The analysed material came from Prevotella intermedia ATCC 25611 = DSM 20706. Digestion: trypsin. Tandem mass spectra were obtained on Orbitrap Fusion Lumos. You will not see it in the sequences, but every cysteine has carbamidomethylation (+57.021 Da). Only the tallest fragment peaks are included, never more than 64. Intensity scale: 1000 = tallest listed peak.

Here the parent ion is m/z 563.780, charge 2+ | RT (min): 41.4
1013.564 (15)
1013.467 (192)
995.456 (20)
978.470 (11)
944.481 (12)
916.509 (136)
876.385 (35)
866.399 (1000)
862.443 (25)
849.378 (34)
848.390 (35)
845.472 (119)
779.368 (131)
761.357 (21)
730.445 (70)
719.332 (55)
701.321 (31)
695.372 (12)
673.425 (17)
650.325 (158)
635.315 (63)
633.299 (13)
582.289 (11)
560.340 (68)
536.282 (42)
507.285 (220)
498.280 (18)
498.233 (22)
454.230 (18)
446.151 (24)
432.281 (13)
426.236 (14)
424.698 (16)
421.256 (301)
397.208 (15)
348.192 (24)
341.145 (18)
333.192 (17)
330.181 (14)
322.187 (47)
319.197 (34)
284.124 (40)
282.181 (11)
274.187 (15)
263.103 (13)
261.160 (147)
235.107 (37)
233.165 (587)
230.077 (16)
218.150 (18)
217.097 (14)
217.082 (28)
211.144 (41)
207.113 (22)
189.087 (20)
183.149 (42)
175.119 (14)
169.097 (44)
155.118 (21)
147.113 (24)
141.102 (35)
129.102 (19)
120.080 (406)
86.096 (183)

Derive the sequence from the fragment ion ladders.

The precursor at m/z 563.780, charge 2+, has a neutral mass of 1125.545 Da.

y series, reading in from the C-terminus, initial value water plus a proton (19.018):
y2 322.187: +303.169 = a gap (could be F + R, in either order)
y3 421.256: +99.069 = V
y4 536.282: +115.026 = D
y5 650.325: +114.043 = N
y6 779.368: +129.043 = E
y7 866.399: +87.031 = S
y8 1013.467: +147.068 = F
Interval from the last y ion to the full peptide (MH+): 113.09 = L/I

Starting from a proton (1.007), the b series reads from the N-terminus:
b2 261.160: +260.153 = a gap (could be F + L/I, in either order)
b3 348.192: +87.032 = S

Partial sequence: LFSENDV(303.169 Da). Each L may be isoleucine.

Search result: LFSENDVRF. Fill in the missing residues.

303.169 = RF (calculated 303.170)
Calculated mass 1125.545 Da; observed 1125.545 Da.

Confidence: 99%
Peak annotations: 866.399 y7; 233.165 a2; 120.080 imm F; 421.256 y3; 1013.467 y8; 86.096 imm L/I; 650.325 y5; 261.160 b2; 779.368 y6; 322.187 y2; 536.282 y4; 235.107 internal FS; 848.390 y7-H2O; 849.378 y7-NH3; 217.082 internal SE; 348.192 b3; 446.151 internal SEND; 498.233 y8-H2O^2+; 207.113 internal FS-CO; 761.357 y6-H2O; 995.456 y8-H2O; 189.087 internal SE-CO; 230.077 internal ND; 424.698 y7-H2O^2+; 330.181 b3-H2O; 217.097 internal FS-H2O; 633.299 y5-NH3